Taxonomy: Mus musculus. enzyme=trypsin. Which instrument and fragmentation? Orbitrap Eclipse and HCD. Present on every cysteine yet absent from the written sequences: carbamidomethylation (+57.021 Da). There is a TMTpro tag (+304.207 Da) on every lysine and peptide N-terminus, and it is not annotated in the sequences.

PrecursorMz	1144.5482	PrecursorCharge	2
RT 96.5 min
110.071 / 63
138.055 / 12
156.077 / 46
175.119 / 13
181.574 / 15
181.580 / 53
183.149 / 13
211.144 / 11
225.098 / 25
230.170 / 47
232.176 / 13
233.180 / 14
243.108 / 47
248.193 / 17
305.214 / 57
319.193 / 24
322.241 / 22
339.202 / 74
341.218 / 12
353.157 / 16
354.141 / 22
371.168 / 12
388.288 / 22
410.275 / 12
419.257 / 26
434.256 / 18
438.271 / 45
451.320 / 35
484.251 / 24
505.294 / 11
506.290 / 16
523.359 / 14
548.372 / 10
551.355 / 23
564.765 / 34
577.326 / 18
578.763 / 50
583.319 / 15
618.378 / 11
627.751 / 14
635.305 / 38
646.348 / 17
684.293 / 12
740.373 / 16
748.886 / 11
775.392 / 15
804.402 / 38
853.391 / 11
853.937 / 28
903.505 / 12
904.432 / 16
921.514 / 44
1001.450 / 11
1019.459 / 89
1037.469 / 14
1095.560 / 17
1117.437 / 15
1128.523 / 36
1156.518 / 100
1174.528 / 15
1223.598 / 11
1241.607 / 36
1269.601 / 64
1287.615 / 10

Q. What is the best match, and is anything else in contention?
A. NSAS(+79.97)EEDHLPLQVLQSH (99%)

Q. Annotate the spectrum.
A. 110.07 = imm H, 156.08 = y1, 183.15 = int(LP-CO), 211.14 = int(LP), 225.10 = y2-H2O, 243.11 = y2, 305.21 = intact tag, 339.20 = int(PLQ), 341.22 = int(LQV), 353.16 = y3-H2O, 354.14 = y3-NH3, 371.17 = y3, 419.26 = b1, 438.27 = int(PLQV), 484.25 = y4, 506.29 = b2, 551.36 = int(PLQVL), 577.33 = b3, 578.76 = b8-H3PO4++, 583.32 = y5, 627.75 = b8++, 635.31 = b9-H3PO4++, 646.35 = b4-H3PO4, 684.29 = b9++, 740.37 = b11-H3PO4++, 775.39 = b5-H3PO4, 804.40 = b12-H3PO4++, 853.39 = b12++, 853.94 = b13-H3PO4++, 903.51 = y8-H2O, 904.43 = b6-H3PO4, 921.51 = y8, 1019.46 = b7-H3PO4, 1095.56 = precursor-H3PO4++, 1117.44 = b7, 1156.52 = b8-H3PO4, 1269.60 = b9-H3PO4